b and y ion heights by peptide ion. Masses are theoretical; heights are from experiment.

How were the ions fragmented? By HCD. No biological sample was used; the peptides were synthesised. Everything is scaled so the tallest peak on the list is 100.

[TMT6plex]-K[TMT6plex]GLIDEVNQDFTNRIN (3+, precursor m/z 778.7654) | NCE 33
133.061 3 "y(1)"
246.145 2 "y(2)"
294.218 5 "b(1)^2"
322.728 4 "b(2)^2"
379.270 23 "b(3)^2"
402.246 3 "y(3)"
435.812 20 "b(4)^2"
493.326 100 "b(5)^2"
516.289 5 "y(4)"
557.847 77 "b(6)^2"
587.428 3 "b(1)"
607.381 37 "b(7)^2"
617.337 8 "y(5)"
644.450 1 "b(2)"
664.403 29 "b(8)^2"
728.432 16 "b(9)^2"
757.534 3 "b(3)"
764.405 35 "y(6)"
785.946 48 "b(10)^2"
859.480 6 "b(11)^2"
870.618 3 "b(4)"
879.432 15 "y(7)"
910.004 2 "b(12)^2"
967.025 2 "b(13)^2"
985.645 6 "b(5)"
1007.490 9 "y(8)"
1045.076 2 "b(14)^2"
1114.687 6 "b(6)"
1121.533 15 "y(9)"
1213.756 3 "b(7)"
1220.602 4 "y(10)"
1327.799 1 "b(8)"
1349.644 8 "y(11)"
1464.671 2 "y(12)"

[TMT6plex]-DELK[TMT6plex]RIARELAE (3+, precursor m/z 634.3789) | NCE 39
148.060 40 "y(1)"
219.098 26 "y(2)"
345.197 100 "b(1)"
472.794 12 "b(4)^2"
474.240 28 "b(2)"
550.845 15 "b(5)^2"
587.324 8 "b(3)"
617.325 7 "y(5)"
642.906 14 "b(7)^2"
688.362 12 "y(6)"
714.448 28 "y(10)^2"
778.970 50 "y(11)^2"
785.477 13 "b(9)^2"
801.446 25 "y(7)"

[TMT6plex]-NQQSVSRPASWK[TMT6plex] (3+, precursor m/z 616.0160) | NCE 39
344.213 40 "b(1)"
376.276 71 "y(1)"
409.242 16 "y(5)^2"
472.272 36 "b(2)"
487.293 7 "y(6)^2"
515.286 46 "b(7)^2"
530.809 10 "y(7)^2"
562.355 36 "y(2)"
580.343 8 "y(8)^2"
599.331 4 "b(9)^2"
600.330 44 "b(3)"
623.859 9 "y(9)^2"
642.847 6 "b(10)^2"
649.387 57 "y(3)"
687.362 42 "b(4)"
687.888 11 "y(10)^2"
720.424 27 "y(4)"
735.886 3 "b(11)^2"
751.917 10 "y(11)^2"
786.431 29 "b(5)"
817.477 100 "y(5)"
873.463 19 "b(6)"

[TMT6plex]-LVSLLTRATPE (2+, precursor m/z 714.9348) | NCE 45
148.060 6 "y(1)"
245.113 100 "y(2)"
343.254 91 "b(1)"
346.161 8 "y(3)"
442.323 40 "b(2)"
506.839 11 "b(7)^2"
529.355 68 "b(3)"
542.358 3 "b(8)^2"
573.299 7 "y(5)"
592.882 1 "b(9)^2"
642.439 76 "b(4)"
674.347 5 "y(6)"
755.523 32 "b(5)"
787.431 4 "y(7)"
856.570 11 "b(6)"
900.515 4 "y(8)"
987.547 12 "y(9)"
1086.615 12 "y(10)"

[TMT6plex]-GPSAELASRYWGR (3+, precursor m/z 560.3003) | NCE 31
175.119 86 "y(1)"
232.140 24 "y(2)"
287.192 36 "b(1)"
369.196 6 "y(5)^2"
384.244 1 "b(2)"
412.712 8 "y(6)^2"
418.220 27 "y(3)"
448.230 7 "y(7)^2"
471.276 40 "b(3)"
504.772 100 "y(8)^2"
542.314 97 "b(4)"
549.809 30 "b(9)^2"
569.294 6 "y(9)^2"

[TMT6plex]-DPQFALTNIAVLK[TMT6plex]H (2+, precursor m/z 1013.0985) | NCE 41
156.077 10 "y(1)"
345.197 100 "b(1)"
442.250 6 "b(2)"
513.335 26 "y(2)"
570.308 27 "b(3)"
626.419 17 "y(3)"
717.377 23 "b(4)"
725.487 9 "y(4)"
788.414 23 "b(5)"
796.524 8 "y(5)"
901.498 12 "b(6)"
909.608 2 "y(6)"
1002.546 5 "b(7)"
1116.589 11 "b(8)"
1124.699 2 "y(8)"
1229.673 3 "b(9)"
1300.710 4 "b(10)"
1308.820 2 "y(10)"
1399.778 2 "b(11)"

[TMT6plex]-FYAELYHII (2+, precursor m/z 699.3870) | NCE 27
245.186 2 "y(2)"
377.239 1 "b(1)"
382.245 9 "y(3)"
545.308 2 "y(4)"
577.298 100 "b(7)^2"
633.840 49 "b(8)^2"
740.382 6 "b(4)"
853.466 13 "b(5)"
1016.529 33 "b(6)"
1153.588 2 "b(7)"

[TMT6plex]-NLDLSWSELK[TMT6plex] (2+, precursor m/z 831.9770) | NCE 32
344.213 39 "b(1)"
376.276 46 "y(1)"
457.297 22 "b(2)"
489.360 35 "y(2)"
572.324 100 "b(3)"
618.402 13 "y(3)"
685.408 26 "b(4)"
705.434 30 "y(4)"
772.440 26 "b(5)"
891.514 19 "y(5)"
958.520 8 "b(6)"
978.546 24 "y(6)"
1045.552 6 "b(7)"
1091.630 31 "y(7)"
1174.594 13 "b(8)"
1206.657 12 "y(8)"
1287.678 8 "b(9)"
1319.741 7 "y(9)"

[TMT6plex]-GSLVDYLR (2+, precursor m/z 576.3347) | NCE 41
175.119 60 "y(1)"
287.192 6 "b(1)"
288.203 5 "y(2)"
374.224 18 "b(2)"
451.266 65 "y(3)"
487.308 35 "b(3)"
566.293 5 "y(4)"
586.376 16 "b(4)"
665.362 3 "y(5)"
701.403 100 "b(5)"
778.446 3 "y(6)"
864.466 12 "b(6)"
865.478 6 "y(7)"